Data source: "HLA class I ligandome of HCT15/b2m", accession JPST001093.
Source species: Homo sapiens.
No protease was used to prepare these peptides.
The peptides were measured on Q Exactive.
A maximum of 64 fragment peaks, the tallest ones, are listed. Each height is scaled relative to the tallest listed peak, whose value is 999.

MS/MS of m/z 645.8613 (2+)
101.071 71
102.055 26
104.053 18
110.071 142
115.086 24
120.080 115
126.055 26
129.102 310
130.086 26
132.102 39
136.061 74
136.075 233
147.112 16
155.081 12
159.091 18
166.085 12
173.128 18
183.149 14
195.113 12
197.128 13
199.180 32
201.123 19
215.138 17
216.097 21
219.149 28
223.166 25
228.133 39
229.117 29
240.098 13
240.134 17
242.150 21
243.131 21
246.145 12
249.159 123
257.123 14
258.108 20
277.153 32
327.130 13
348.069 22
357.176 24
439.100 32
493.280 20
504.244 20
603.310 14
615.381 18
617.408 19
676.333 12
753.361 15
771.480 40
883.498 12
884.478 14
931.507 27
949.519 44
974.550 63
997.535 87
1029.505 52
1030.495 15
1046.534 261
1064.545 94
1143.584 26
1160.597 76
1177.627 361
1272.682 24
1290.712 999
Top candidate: IYNERVRDLL (prob. 99%)
Chemical formula: C57H95N17O17 | Mass error: -0.9 ppm | Matched intensity: 58% | Bonds covered: 7 of 9 | Stretches of unproven order: N3-E4, V6-R7
Fragment matches:
| m/z | ion |
|---|---|
| 102.055 | E immonium |
| 132.102 | y1 |
| 136.075 | Y immonium |
| 249.159 | a2 |
| 277.153 | b2 |
| 615.381 | y5 |
| 676.333 | b5 |
| 771.480 | y6 |
| 883.498 | y7-NH3 |
| 931.507 | b7 |
| 997.535 | y8-NH3 |
| 1029.505 | b8-NH3 |
| 1046.534 | b8 |
| 1160.597 | y9-NH3 |
| 1177.627 | y9 |
| 1290.712 | precursor |